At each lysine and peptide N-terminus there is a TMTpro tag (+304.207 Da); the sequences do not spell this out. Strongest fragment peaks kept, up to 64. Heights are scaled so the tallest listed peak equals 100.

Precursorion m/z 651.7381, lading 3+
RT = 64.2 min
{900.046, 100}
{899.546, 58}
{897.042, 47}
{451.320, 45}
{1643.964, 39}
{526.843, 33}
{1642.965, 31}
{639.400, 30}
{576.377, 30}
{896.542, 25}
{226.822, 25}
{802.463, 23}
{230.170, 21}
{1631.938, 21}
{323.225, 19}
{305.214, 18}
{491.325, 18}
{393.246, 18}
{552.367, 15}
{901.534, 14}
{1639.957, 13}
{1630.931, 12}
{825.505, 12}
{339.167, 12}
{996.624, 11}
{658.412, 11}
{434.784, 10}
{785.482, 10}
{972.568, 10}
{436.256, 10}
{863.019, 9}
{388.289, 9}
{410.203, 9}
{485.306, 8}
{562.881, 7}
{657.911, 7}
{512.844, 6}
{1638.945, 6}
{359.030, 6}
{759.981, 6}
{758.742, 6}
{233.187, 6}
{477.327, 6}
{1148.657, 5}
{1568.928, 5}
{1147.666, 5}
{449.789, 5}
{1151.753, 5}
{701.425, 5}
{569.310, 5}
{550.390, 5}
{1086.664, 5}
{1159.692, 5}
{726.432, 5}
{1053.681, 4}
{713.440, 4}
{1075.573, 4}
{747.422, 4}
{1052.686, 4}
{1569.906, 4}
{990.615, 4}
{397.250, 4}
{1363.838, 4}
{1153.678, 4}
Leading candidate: MKLAVYSTK
Probability: 99%
Formula: C71[13C]21H156N14[15N]6O22S
Mass error: -1.3 ppm
Backbone bonds with an ion: 8 of 8
Measured neutral mass: 1952.192 Da
Residues the ladder does not order: none
Marked peaks:
451.320 y1
526.843 b4++
639.400 y3
576.377 b5++
802.463 y4
305.214 cleaved tag
491.325 b3++
552.367 y2
901.534 y5
434.784 b2++
972.568 y6
436.256 b1
657.911 b6++
1151.753 b5
701.425 b7++
1053.681 b4 isotope
1052.686 b4

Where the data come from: Peptides were generated by digestion with trypsin. Note that the instrument was Orbitrap Fusion Lumos.